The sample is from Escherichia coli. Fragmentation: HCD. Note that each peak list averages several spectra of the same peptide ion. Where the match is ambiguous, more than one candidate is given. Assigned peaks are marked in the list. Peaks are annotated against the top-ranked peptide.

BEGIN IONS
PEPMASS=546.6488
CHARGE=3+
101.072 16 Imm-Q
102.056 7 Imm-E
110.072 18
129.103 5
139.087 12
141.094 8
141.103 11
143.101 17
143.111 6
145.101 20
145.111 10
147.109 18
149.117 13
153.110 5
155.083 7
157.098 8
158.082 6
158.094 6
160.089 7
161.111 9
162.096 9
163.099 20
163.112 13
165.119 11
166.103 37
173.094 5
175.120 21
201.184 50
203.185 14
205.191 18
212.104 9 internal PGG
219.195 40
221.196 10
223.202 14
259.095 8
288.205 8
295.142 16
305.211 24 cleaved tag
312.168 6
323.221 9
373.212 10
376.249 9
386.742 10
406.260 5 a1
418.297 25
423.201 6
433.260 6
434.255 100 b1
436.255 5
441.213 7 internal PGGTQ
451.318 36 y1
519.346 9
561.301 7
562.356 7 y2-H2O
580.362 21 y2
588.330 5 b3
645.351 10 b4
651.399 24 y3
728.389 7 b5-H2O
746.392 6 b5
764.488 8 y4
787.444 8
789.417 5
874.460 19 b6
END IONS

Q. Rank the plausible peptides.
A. (itraq8)-EPGGTQLAEK(itraq8), 0.99

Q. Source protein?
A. Thymidylate kinase (tmk, P0A720), residues 40 to 49.

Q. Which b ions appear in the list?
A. b1, b3, b4, b5 and b6.

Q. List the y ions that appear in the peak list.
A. y1, y2, y3 and y4.